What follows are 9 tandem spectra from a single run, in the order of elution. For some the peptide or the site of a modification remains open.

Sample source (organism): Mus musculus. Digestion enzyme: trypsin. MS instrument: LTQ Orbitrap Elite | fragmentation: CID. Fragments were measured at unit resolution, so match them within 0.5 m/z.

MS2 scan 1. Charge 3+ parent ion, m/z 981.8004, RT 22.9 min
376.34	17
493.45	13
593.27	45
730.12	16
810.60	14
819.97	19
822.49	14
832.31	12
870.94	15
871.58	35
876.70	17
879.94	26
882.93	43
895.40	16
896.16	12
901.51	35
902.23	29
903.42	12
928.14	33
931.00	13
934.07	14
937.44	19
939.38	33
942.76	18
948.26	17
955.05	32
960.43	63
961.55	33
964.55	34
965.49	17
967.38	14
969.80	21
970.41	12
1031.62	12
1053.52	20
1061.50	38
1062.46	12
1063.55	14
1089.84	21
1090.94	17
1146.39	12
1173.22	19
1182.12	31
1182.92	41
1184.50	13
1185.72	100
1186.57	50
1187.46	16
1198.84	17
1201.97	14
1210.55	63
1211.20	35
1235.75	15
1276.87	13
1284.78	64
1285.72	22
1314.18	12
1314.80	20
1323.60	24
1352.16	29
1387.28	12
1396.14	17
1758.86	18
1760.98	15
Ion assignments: 376.34 = y4; 960.43 = y10; 1031.62 = y11 +A; 1185.72 = y13 +PG; 593.27 = y13²⁺; 730.12 = y16²⁺ +SGE; 928.14 = y20²⁺; 1061.50 = y23²⁺ +PP(+15.99)G; 1182.12 = y26²⁺ +PSG; 1210.55 = y27²⁺ +G; 1323.60 = y29²⁺ +PQ; 822.49 = b10; 1758.86 = b20; 1198.84 = b27²⁺; 1284.78 = b29²⁺ +GD; 1173.22 = y26-H2O²⁺; 901.51 = y30³⁺ or b11-H2O; 1314.80 = b15 or y14; 961.55 = y10 iso1
Leading candidate: GPSGPQGPSGPP(+15.99)GPKGNSGEPGAP(+15.99)GNKGDTGAK (confidence 30%); alternatively GPSGPQGPSGPPGP(+15.99)KGNSGEPGAP(+15.99)GNKGDTGAK (confidence 10%)

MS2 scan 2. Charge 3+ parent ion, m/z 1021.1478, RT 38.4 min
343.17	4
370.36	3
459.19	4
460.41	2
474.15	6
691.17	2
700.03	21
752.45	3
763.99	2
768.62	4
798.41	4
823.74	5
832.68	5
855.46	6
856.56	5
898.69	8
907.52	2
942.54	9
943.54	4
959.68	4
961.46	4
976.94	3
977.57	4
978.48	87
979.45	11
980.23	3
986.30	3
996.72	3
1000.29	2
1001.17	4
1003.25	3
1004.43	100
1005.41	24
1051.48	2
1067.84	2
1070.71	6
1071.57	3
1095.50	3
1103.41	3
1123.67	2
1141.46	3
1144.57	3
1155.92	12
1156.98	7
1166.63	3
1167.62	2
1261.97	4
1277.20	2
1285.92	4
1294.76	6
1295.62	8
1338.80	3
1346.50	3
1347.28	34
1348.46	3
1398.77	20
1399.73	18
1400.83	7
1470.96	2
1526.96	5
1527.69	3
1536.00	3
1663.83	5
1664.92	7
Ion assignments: nothing assigned
Leading candidate: no peptide assigned

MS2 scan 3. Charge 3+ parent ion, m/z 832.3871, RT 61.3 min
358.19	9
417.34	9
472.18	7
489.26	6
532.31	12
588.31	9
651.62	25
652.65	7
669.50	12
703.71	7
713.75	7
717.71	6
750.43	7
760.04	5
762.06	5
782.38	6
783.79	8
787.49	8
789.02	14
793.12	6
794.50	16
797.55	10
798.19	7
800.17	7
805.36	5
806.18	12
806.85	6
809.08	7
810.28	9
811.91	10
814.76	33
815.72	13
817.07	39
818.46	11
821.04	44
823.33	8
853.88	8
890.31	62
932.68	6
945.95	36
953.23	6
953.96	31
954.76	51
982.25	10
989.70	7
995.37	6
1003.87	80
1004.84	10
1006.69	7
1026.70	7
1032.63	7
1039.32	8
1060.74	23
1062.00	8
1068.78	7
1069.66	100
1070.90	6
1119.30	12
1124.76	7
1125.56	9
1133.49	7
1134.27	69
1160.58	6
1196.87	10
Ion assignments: 417.34 = y4; 532.31 = y5 +D; 669.50 = y6 +H; 1032.63 = y9 +SLY; 651.62 = y11²⁺ +RI; 817.07 = y14²⁺ +N(+0.98)TD; 890.31 = y15²⁺ +F; 954.76 = y16²⁺ +Q; 1003.87 = y17²⁺ +V; 1069.66 = y18²⁺ +M; 1134.27 = y19²⁺ +E; 794.50 = y20³⁺ +N; 358.19 = b3 +NNE; 489.26 = b4 +M; 588.31 = b5 +V; 982.25 = b16²⁺; 1060.74 = y18-H2O²⁺; 472.18 = b4-NH3
Leading candidate: NNEMVQFN(+0.98)TDRISLYHDNAGR (confidence 60%); alternatively NNEMVQFNTDR(+0.98)ISLYHDNAGR (confidence 15%)

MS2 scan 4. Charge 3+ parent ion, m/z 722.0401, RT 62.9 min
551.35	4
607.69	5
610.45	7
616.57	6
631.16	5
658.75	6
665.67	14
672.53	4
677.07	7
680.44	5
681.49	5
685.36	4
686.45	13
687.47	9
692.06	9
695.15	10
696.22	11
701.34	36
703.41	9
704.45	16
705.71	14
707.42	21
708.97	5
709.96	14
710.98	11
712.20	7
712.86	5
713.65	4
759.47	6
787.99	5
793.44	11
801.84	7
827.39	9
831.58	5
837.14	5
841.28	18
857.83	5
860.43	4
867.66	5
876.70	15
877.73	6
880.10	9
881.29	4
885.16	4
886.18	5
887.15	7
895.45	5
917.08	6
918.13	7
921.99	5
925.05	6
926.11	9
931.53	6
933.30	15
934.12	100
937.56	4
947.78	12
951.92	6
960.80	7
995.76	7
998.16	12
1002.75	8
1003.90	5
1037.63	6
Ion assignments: 551.35 = y4; 680.44 = y5 +E; 793.44 = y6 +L; 695.15 = y11²⁺; 841.28 = y13²⁺ +YE; 876.70 = y14²⁺ +A
Leading candidate: LK(+57.02)NAYEESLEHLETFKR (confidence 35%); alternatively (+57.02)-LKNAYEESLEHLETFKR (confidence 35%)

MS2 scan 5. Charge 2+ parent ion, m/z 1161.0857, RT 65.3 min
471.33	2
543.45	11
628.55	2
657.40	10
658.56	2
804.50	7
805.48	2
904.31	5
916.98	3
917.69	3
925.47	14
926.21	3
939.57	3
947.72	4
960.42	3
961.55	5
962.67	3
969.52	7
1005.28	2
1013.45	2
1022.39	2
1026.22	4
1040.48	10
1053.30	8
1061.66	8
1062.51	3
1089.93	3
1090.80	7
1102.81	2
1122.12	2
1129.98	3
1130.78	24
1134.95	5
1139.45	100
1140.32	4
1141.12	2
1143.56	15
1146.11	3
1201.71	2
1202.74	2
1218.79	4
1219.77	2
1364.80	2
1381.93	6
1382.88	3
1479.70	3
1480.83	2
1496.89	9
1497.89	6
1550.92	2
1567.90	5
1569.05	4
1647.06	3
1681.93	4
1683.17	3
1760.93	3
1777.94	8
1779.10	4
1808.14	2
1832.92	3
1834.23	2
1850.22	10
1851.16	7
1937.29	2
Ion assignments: 543.45 = y5; 961.55 = y8 +RFN(+0.98); 1090.80 = y9 +E; 1218.79 = y10 +Q; 1381.93 = y11 +Y; 1496.89 = y12 +D; 1567.90 = y13 +A; 1681.93 = y14 +N; 1850.22 = y16 +PA; 925.47 = y16²⁺; 1026.22 = y18²⁺ +NS; 1061.66 = y19²⁺ +A; 471.33 = b5; 939.57 = b10; 1777.94 = b16; 1201.71 = y10-NH3; 1364.80 = y11-NH3; 1550.92 = y13-NH3; 1832.92 = y16-NH3; 1760.93 = b16-NH3; 1202.74 = a12; 962.67 = y8 iso1; 1219.77 = y10 iso1; 1382.88 = y11 iso1; 1569.05 = y13 iso1; 1779.10 = b16 iso1; 1851.16 = y16 iso1
Leading candidate: VVANSPANADYQERFN(+0.98)PSVLK selected as M+1 (confidence 60%); alternatively VVANSPANADYQ(+0.98)ERFNPSVLK selected as M+1 (confidence 5%)

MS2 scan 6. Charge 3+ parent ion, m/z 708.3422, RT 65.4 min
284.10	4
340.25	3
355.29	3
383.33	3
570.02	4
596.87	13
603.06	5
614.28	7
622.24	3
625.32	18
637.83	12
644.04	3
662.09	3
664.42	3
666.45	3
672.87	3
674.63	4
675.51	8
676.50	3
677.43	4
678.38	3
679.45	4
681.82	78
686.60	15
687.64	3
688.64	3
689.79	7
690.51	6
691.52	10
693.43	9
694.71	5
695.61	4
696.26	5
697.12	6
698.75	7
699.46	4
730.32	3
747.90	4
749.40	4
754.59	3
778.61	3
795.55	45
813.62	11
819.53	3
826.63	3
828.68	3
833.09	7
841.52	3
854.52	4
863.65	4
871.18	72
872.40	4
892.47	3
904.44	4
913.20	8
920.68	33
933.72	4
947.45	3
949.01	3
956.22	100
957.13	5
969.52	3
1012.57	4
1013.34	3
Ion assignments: 969.52 = y7; 749.40 = y11²⁺; 813.62 = y12²⁺ +Q; 871.18 = y13²⁺ +N(+0.98); 920.68 = y14²⁺ +V; 956.22 = y15²⁺ +A; 637.83 = y15³⁺; 1012.57 = y16²⁺ +L; 675.51 = y16³⁺; 284.10 = b3 +VLA; 383.33 = b4 +V; 625.32 = b11-H2O²⁺
Leading candidate: VLAVN(+0.98)QENERLMEEYER (confidence 40%); alternatively VLAVNQEN(+0.98)ERLMEEYER (confidence 30%); alternatively VLAVNQ(+0.98)ENERLMEEYER (confidence 15%)
Source protein: Alpha-actinin-2 (Actn2, Q9JI91); Position in protein: 272-288

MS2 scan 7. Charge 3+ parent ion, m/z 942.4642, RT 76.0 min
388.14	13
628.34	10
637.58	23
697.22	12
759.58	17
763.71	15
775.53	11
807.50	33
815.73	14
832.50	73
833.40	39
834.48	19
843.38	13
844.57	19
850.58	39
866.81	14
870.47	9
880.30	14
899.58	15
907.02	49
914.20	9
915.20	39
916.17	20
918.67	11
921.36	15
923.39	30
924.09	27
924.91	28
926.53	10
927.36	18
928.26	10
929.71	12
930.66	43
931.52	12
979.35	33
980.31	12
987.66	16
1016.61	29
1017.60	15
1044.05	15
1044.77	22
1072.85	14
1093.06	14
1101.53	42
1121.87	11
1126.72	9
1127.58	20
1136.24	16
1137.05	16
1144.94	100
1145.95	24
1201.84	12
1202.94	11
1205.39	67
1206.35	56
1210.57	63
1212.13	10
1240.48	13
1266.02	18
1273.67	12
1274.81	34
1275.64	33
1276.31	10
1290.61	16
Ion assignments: 775.53 = y6; 832.50 = y7 +G; 1016.61 = y9 +AL; 1273.67 = y11 +EQ; 637.58 = y11²⁺; 759.58 = y13²⁺ +ED; 880.30 = y15²⁺ +KI; 923.39 = y16²⁺ +S; 987.66 = y17²⁺ +Q; 1044.05 = y18²⁺ +L; 1101.53 = y19²⁺ +N(+0.98); 1210.57 = y21²⁺ +MS; 850.58 = y22³⁺ +E; 1212.13 = b21²⁺; 1276.31 = b22²⁺ +Q; 1126.72 = y10-H2O; 1127.58 = y10-NH3; 1290.61 = b11-H2O; 388.14 = b3-H2O or y6²⁺; 1144.94 = y20²⁺ or y10; 833.40 = y7 iso1; 1017.60 = y9 iso1
Leading candidate: EFEMSN(+0.98)LQSKIEDEQALGMQLQKK (confidence 45%); alternatively EFEMSNLQ(+0.98)SKIEDEQALGMQLQKK (confidence 15%); alternatively EFEMSNLQSKIEDEQ(+0.98)ALGMQLQKK (confidence 15%); alternatively EFEMSNLQSKIEDEQALGMQLQKK selected as M+1 (confidence 10%)

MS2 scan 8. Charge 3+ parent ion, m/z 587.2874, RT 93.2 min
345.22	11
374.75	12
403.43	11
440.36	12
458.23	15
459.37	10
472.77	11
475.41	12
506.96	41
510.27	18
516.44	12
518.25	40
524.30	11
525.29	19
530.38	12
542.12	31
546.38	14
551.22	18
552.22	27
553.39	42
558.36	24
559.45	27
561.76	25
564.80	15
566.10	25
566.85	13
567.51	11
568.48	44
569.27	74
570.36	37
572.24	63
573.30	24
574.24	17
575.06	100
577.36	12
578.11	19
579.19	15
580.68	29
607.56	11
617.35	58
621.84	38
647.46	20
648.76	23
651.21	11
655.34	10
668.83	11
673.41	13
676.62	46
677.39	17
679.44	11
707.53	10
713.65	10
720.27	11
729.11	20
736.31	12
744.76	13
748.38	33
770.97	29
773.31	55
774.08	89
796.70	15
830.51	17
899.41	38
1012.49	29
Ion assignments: 518.25 = y4; 617.35 = y5 +V; 748.38 = y6 +M; 553.39 = y9²⁺ +EDL; 542.12 = b4; 655.34 = b5 +I; 899.41 = b7 +ED; 1012.49 = b8 +L; 506.96 = b8²⁺; 572.24 = b9²⁺ +M; 621.84 = b10²⁺ +V; 679.44 = b11²⁺ +D; 729.11 = b12²⁺ +V
Leading candidate: (+57.02)-LQNEIEDLMVDVER (confidence 50%); alternatively LQNE(+57.02)IEDLMVDVER (confidence 15%)

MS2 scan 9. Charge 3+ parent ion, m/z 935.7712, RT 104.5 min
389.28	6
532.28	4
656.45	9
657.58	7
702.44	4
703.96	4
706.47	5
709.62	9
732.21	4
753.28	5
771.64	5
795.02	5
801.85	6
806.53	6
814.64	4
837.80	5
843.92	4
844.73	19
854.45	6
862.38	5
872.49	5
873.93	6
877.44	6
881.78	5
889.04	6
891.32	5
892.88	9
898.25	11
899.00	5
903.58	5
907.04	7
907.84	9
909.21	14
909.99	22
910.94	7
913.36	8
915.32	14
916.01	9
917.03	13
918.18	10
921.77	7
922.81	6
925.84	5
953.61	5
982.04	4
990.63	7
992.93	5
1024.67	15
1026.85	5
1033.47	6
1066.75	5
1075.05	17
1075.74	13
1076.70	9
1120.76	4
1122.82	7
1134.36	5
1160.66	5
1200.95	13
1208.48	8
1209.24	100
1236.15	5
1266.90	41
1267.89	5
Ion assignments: nothing assigned
Leading candidate: unknown